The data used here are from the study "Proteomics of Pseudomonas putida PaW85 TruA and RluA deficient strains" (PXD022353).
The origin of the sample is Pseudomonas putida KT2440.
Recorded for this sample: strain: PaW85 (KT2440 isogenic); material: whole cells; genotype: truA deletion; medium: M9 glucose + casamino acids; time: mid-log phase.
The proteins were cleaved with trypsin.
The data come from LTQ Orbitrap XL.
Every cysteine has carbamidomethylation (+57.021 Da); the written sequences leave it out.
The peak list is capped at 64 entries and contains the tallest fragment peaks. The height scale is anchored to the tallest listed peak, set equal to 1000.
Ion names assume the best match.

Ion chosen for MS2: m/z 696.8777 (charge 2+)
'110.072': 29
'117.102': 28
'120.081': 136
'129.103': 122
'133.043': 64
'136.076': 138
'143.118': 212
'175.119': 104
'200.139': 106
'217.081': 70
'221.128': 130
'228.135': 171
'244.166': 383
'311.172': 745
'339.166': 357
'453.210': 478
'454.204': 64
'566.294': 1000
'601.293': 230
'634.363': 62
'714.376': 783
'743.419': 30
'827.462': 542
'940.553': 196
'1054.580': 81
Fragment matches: 244.166: y2 +PK, 601.293: y5 +NNE, 714.376: y6 +L, 827.462: y7 +I, 940.553: y8 +L, 1054.580: y9 +N, 339.166: b4, 453.210: b5 +N, 566.294: b6 +L, 129.103: y1-H2O, 311.172: a4, 200.139: int(IN-CO), 228.135: int(IN)
ID: (pyro)-QGGINLILNNEPK
Match confidence: 99%
Precursor mass error: -0.0 ppm; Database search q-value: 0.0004; Source protein: 4-hydroxyphenylpyruvate dioxygenase (hpd, Q88HC7); Organism: Pseudomonas putida; Residues the ladder does not order: Q1-I4, N9-E11, P12-K13